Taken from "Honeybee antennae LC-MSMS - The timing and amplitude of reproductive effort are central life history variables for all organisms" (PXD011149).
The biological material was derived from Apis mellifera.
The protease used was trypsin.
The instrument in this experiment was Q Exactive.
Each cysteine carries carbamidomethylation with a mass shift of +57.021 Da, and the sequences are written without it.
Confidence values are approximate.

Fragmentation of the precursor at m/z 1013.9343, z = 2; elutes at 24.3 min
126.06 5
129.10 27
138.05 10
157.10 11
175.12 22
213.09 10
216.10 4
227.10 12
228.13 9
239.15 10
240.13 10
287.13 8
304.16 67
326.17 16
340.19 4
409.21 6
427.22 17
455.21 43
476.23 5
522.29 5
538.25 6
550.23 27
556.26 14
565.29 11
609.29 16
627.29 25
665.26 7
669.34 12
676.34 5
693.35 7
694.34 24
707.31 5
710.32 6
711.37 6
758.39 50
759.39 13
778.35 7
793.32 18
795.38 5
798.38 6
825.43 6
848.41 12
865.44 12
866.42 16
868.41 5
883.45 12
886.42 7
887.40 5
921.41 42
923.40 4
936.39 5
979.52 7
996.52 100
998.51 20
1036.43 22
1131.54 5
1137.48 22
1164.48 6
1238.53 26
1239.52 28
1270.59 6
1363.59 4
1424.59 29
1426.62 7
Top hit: GVANTCWTTDKQDMDER, confident, 99%
Formula: C81H127N25O32S2
Precursor error: +1.0 ppm
Intensity explained: 37%
Bond coverage: 12 of 16
Protein's organism: Apis mellifera
Stretches of unproven order: G1-V2, N4-C6, M14-D15
Peak annotations:
126.06 5 ?
129.10 27 a_2
138.05 10 ?
157.10 11 b_2
175.12 22 y_1
213.09 10 ?
216.10 4 ?
227.10 12 ?
228.13 9 b_3
239.15 10 ?
240.13 10 ?
287.13 8 y_2-NH3
304.16 67 y_2
326.17 16 ?
340.19 4 ?
409.21 6 ?
427.22 17 ?
455.21 43 ?
476.23 5 ?
522.29 5 ?
538.25 6 ?
550.23 27 y_4
556.26 14 ?
565.29 11 ?
609.29 16 ?
627.29 25 ?
665.26 7 y_5
669.34 12 ?
676.34 5 ?
693.35 7 ?
694.34 24 ?
707.31 5 ?
710.32 6 ?
711.37 6 ?
758.39 50 ?
759.39 13 ?
778.35 7 ?
793.32 18 y_6
795.38 5 ?
798.38 6 ?
825.43 6 ?
848.41 12 ?
865.44 12 ?
866.42 16 ?
868.41 5 ?
883.45 12 ?
886.42 7 ?
887.40 5 ?
921.41 42 y_7
923.40 4 ?
936.39 5 ?
979.52 7 ?
996.52 100 ?
998.51 20 ?
1036.43 22 y_8
1131.54 5 ?
1137.48 22 y_9
1164.48 6 ?
1238.53 26 y_10
1239.52 28 y_10 isotope
1270.59 6 ?
1363.59 4 ?
1424.59 29 y_11
1426.62 7 ?